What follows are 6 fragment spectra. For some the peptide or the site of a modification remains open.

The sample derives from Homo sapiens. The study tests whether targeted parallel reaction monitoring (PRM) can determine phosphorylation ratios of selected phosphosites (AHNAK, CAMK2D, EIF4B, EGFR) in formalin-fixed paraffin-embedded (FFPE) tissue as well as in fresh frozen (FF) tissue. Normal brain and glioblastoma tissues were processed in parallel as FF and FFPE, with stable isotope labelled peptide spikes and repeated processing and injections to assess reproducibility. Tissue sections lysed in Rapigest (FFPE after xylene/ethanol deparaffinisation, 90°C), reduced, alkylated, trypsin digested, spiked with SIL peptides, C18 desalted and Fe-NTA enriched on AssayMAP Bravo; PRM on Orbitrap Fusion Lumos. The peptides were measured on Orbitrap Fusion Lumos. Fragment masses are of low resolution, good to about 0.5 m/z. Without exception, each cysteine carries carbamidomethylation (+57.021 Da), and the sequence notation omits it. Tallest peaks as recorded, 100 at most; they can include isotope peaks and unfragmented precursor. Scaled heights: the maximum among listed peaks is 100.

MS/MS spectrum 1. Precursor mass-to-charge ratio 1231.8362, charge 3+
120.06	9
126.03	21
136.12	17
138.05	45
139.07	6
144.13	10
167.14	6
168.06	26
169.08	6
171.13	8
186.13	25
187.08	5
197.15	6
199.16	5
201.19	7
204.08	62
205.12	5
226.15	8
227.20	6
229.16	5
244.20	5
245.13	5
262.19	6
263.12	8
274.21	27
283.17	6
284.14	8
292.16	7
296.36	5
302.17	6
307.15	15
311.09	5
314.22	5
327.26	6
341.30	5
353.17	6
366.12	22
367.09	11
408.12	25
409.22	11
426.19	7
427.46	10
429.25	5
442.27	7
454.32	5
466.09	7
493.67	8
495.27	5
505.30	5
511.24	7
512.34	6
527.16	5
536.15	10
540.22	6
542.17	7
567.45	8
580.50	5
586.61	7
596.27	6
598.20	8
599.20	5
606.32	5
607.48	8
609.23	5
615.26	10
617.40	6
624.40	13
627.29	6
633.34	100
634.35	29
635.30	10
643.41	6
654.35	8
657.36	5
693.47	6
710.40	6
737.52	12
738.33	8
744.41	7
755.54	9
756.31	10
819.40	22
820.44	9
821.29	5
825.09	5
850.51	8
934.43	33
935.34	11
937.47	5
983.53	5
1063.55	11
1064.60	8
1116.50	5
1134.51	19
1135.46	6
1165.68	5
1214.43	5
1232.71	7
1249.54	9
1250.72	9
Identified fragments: 633.34 y5 | 934.43 y8 | 634.35 y5 13C | 408.12 y3 | 819.40 y7 | 1134.51 y10 | 136.12 imm. Y | 307.15 y2 | 624.40 b7-H2O | 737.52 b8-H2O | 1063.55 y9 | 935.34 y8 13C | 615.26 y5-H2O | 536.15 y4 | 820.44 y7 13C | 1249.54 y11 | 120.06 imm. F | 755.54 b8 | 1250.72 y11 13C | 1064.60 y9 13C | 171.13 b2 | 284.14 b3 | 442.27 b5 | 744.41 y6-H2O | 1135.46 y10 13C | 983.53 b10 | 341.30 b4 | 1116.50 y10-H2O | 1165.68 b12-H2O
Peptide matches:
#1 GLLGTSLLLDTVES[+79.9663]ES[+79.9663]DDEYFDAEDGEPQTCK | outside chance
#2 GLLGTSLLLDT[+79.9663]VES[+79.9663]ESDDEYFDAEDGEPQTCK | outside chance
#3 GLLGTSLLLDT[+79.9663]VESES[+79.9663]DDEYFDAEDGEPQTCK | outside chance
#4 GLLGTSLLLDTVES[+79.9663]ESDDEY[+79.9663]FDAEDGEPQTCK | outside chance
The doubt is over which residue is modified.

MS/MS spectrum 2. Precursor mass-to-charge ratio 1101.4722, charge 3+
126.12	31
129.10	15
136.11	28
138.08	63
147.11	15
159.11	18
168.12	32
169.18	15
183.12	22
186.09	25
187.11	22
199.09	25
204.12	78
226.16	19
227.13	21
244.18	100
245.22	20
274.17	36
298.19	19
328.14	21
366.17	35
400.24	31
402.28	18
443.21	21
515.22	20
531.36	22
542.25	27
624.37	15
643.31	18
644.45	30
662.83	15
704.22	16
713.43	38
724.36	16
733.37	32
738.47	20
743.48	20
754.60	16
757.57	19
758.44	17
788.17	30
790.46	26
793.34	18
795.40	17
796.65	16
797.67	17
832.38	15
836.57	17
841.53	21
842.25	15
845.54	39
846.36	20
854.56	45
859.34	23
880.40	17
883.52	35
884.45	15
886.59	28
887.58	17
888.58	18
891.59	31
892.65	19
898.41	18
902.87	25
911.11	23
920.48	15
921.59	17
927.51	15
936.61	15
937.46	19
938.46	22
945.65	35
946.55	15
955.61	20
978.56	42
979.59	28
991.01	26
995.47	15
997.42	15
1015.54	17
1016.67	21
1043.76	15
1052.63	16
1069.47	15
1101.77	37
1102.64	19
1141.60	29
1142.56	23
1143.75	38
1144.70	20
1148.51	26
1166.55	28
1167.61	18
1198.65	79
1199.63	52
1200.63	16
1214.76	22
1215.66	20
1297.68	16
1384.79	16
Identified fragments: 244.18 y2 | 1198.65 y11 | 1199.63 y11 13C | 854.56 b15-H3PO4 2+ | 978.56 y9 | 891.59 y8 | 400.24 y4 | 1141.60 y10 | 1166.55 b10 | 136.11 imm. Y | 979.59 y9 13C | 1148.51 b10-H2O | 790.46 y7 | 199.09 b2-H2O | 911.11 b16-H3PO4 2+ | 859.34 b7 | 1142.56 y10 13C | 328.14 b3-H2O | 515.22 y5 | 892.65 y8 13C | 643.31 y6 | 1167.61 b10 13C | 1384.79 y13 | 1297.68 y12 | 147.11 y1
Peptide matches:
#1 ESETCDHPPIVS[+79.9663]EEDISVGYSTFQDGVPK | uncertain
#2 ES[+79.9663]ETCDHPPIVSEEDISVGYSTFQDGVPK | outside chance
#3 ESET[+79.9663]CDHPPIVSEEDISVGYSTFQDGVPK | outside chance
The doubt is over which residue is modified.

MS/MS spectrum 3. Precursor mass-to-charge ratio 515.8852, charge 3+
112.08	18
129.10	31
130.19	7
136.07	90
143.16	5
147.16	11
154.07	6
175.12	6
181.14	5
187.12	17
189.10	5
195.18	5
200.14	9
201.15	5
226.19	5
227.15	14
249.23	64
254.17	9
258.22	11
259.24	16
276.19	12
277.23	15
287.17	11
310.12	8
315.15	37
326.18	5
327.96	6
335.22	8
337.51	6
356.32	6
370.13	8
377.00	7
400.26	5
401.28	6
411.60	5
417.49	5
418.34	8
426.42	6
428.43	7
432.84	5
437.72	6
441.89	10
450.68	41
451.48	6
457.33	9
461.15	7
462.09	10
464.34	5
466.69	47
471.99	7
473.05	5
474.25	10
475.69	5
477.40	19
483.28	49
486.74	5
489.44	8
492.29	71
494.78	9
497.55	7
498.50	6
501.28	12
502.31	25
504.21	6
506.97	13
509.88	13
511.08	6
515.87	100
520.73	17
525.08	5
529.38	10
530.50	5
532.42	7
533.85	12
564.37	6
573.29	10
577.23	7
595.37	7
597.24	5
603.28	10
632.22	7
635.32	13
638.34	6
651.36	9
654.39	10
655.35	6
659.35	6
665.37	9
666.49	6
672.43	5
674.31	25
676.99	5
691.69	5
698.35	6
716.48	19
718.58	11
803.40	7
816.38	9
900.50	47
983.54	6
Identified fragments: 136.07 imm. Y | 492.29 y8-H3PO4 2+ | 249.23 a2 | 483.28 precursor-H3PO4 3+ | 900.50 y7 | 450.68 y7 2+ | 674.31 y5 | 259.24 b2-H2O | 277.23 b2 | 635.32 y10 2+ | 287.17 y4 2+ | 573.29 y4 | 335.22 y2 | 803.40 y6 | 983.54 y8-H3PO4 | 175.12 y1
Peptide matches:
#1 YLSTT[+79.9663]PETTHCR | uncertain
#2 YLS[+79.9663]TTPETTHCR | uncertain
#3 YLST[+79.9663]TPETTHCR | outside chance
The doubt is over which residue is modified.

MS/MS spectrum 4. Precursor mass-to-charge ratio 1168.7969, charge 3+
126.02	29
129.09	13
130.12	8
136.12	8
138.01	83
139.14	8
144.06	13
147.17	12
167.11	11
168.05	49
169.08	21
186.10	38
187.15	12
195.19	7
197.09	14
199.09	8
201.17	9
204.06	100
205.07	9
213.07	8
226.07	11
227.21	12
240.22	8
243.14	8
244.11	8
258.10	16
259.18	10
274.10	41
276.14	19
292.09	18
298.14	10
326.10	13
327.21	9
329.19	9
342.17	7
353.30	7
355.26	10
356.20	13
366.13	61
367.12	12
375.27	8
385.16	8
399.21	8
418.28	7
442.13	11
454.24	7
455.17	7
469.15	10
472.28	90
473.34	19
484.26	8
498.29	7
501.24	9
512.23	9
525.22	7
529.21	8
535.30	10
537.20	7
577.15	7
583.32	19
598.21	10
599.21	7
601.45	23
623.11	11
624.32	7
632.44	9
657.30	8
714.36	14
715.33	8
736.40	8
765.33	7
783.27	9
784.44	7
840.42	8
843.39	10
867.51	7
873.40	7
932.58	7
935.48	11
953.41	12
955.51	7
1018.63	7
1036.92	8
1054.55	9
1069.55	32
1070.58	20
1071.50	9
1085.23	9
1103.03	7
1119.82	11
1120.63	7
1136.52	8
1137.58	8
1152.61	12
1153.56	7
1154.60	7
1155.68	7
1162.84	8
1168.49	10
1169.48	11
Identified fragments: 472.28 y4 | 1069.55 y9 | 601.45 y5 | 1070.58 y9 13C | 276.14 y2 | 473.34 y4 13C | 583.32 y5-H2O | 258.10 y2-H2O | 714.36 y6 | 129.09 y1-H2O | 1152.61 y10-H3PO4 | 147.17 y1 | 953.41 b10 | 226.07 b3 | 935.48 b10-H2O | 442.13 b5 | 843.39 y7 | 355.26 b4 | 535.30 y9 2+ | 783.27 b8 | 1054.55 b11 | 1085.23 y18 2+ | 1137.58 b12-H2O | 840.42 b9 | 715.33 y6 13C | 375.27 y3 | 1153.56 y10-H3PO4 13C | 955.51 y8-NH3 | 454.24 y4-H2O | 765.33 b8-H2O
Peptide matches:
#1 GPAESPDEGITTT[+79.9663]EGEGECEQT[+79.9663]PEELEPVEK | uncertain
#2 GPAESPDEGITT[+79.9663]TEGEGECEQT[+79.9663]PEELEPVEK | outside chance
#3 GPAESPDEGIT[+79.9663]TTEGEGECEQT[+79.9663]PEELEPVEK | outside chance
The doubt is over which residue is modified.

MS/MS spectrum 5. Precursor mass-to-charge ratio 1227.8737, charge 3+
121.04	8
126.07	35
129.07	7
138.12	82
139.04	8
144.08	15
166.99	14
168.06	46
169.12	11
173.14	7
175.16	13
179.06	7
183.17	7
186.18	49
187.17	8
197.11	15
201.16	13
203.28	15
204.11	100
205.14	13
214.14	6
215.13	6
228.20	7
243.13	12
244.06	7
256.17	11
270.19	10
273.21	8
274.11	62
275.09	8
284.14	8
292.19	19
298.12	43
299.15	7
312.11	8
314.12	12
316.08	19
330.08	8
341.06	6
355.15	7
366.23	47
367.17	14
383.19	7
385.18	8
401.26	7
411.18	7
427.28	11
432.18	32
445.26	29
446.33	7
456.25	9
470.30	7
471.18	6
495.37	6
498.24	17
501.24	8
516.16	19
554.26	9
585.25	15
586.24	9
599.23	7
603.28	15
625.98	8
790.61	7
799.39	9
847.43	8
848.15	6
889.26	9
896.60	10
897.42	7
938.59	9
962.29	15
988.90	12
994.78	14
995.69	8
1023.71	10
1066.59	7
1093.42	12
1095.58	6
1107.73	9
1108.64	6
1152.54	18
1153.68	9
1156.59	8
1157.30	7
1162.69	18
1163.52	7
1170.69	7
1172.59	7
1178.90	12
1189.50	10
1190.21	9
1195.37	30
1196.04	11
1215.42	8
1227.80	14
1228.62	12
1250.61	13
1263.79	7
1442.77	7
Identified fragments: 168.06 y2 2+ | 298.12 b3-H2O | 432.18 y3 | 1195.37 precursor-H3PO4 3+ | 445.26 b4 | 316.08 b3 | 516.16 b5 | 498.24 b5-H2O | 603.28 b6 | 585.25 b6-H2O | 175.16 y1 | 1250.61 y10 | 427.28 b4-H2O | 896.60 y15 2+ | 799.39 b8 | 625.98 y10 2+ or y16-H3PO4 3+ | 501.24 y4-H3PO4 | 1156.59 b11 | 1066.59 y8 | 1263.79 y21 2+ | 446.33 b4 13C | 599.23 y4 | 1095.58 b20 2+
Peptide matches:
#1 DSLEASPVLEDNSSHKT[+79.9663]PDSLEPSPLKES[+79.9663]PCR | uncertain
#2 DSLEASPVLEDNSS[+79.9663]HKTPDSLEPSPLKES[+79.9663]PCR | outside chance
#3 DSLEASPVLEDNS[+79.9663]SHKTPDSLEPSPLKES[+79.9663]PCR | outside chance
The doubt is over which residue is modified.

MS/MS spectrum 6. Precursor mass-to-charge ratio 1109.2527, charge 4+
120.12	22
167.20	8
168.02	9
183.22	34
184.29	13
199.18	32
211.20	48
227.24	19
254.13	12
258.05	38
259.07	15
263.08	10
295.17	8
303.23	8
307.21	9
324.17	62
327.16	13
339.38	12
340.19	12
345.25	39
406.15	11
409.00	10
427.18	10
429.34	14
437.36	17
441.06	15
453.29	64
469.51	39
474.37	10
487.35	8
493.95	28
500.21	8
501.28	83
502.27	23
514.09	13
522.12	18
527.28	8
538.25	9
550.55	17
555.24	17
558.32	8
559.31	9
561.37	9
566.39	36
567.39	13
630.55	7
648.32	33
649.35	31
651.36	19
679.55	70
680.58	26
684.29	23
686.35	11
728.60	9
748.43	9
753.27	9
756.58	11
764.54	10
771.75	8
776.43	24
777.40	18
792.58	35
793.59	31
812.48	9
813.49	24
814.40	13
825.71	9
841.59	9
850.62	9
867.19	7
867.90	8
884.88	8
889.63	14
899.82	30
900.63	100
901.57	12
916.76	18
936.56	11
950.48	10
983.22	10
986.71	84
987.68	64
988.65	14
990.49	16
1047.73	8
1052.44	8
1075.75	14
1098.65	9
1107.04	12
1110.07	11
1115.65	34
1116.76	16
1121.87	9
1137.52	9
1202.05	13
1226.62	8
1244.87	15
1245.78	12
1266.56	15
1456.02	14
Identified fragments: none
Peptide matches: no peptide assigned